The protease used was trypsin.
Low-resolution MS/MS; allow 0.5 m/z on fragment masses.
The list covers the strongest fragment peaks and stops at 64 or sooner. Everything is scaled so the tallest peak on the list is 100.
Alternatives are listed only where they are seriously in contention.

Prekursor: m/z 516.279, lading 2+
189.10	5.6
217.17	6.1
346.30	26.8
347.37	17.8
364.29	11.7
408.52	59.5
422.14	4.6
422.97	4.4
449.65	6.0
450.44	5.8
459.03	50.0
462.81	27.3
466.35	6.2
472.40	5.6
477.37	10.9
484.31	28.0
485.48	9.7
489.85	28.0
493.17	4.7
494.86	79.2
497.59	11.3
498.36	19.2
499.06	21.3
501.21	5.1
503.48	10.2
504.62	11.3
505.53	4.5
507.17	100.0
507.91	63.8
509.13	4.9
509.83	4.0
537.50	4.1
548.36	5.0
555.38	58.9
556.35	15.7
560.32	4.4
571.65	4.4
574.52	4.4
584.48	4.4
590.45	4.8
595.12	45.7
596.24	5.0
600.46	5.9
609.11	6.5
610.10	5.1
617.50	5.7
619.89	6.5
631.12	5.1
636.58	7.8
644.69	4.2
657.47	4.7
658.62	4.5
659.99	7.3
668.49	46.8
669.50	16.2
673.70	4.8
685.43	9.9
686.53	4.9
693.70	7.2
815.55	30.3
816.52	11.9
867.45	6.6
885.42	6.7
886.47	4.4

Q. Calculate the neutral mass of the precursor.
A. 1030.543 Da, i.e. (m/z − 1.00728) × 2.

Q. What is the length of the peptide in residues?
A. Length: 9 residues.

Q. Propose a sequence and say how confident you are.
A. DTFLAHSLK
Certainty: secure, 99%
Alternatives: nothing close

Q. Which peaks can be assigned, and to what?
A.
189.10 a(2)
217.17 b(2)
346.30 b(3)-H2O
364.29 b(3)
408.52 y(7)++
459.03 y(8)++
466.35 y(4)-H2O
477.37 b(4)
484.31 y(4)
485.48 y(4) iso1
507.17 p-H2O++
548.36 b(5)
555.38 y(5)
556.35 y(5) iso1
668.49 y(6)
669.50 y(6) iso1
685.43 b(6)
686.53 b(6) iso1
815.55 y(7)
816.52 y(7) iso1
867.45 b(8)-H2O

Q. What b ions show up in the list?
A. b2, b3, b4, b5 and b6.

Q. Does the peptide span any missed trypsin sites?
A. Zero.

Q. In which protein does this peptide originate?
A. TraB domain-containing protein (A0A8W8M6V3), residues 312 to 320; it is shared, with other genes numbering 5.